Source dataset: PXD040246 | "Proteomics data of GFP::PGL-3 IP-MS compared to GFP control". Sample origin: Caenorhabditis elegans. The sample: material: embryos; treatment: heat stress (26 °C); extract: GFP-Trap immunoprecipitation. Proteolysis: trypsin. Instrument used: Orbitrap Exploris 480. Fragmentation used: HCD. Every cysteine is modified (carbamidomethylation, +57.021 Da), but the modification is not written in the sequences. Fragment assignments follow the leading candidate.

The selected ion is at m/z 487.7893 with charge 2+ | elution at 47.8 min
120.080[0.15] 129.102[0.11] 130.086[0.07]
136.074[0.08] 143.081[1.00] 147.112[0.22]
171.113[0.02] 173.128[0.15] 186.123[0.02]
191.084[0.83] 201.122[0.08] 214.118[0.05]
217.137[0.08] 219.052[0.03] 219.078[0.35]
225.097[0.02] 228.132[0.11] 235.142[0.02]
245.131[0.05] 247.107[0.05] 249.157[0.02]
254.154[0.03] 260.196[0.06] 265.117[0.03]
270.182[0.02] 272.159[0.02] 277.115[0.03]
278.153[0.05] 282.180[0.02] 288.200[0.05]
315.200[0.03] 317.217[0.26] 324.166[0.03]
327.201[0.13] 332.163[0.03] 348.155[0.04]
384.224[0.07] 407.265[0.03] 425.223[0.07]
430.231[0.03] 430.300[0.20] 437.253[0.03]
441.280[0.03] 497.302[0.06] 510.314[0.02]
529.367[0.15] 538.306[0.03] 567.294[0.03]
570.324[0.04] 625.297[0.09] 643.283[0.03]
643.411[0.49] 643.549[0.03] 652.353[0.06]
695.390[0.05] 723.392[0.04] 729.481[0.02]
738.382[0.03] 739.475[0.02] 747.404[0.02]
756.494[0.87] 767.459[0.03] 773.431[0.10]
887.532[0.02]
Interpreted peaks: 147.112 [y1], 260.196 [y2], 317.217 [y3], 430.300 [y4], 529.367 [y5], 643.411 [y6], 756.494 [y7], 887.532 [y8], 219.078 [b2], 332.163 [b3], 129.102 [y1-H2O], 130.086 [y1-NH3], 739.475 [y7-NH3], 191.084 [a2], 171.113 [IG internal], 186.123 [NV-CO internal], 214.118 [NV internal], 217.137 [ML-CO internal], 228.132 [LN internal], 245.131 [ML internal], 270.182 [VIG internal], 327.201 [LNV internal], 384.224 [NVIG internal]
Ranked matches:
1) SMLNVIGLK [confident]
Calculated monoisotopic mass: 973.5630 Da; Share of listed intensity explained: 60%; Protein: Exportin-T (xpo-3, W6RQY2); Precursor neutral mass: 973.564 Da; Order taken from the database: none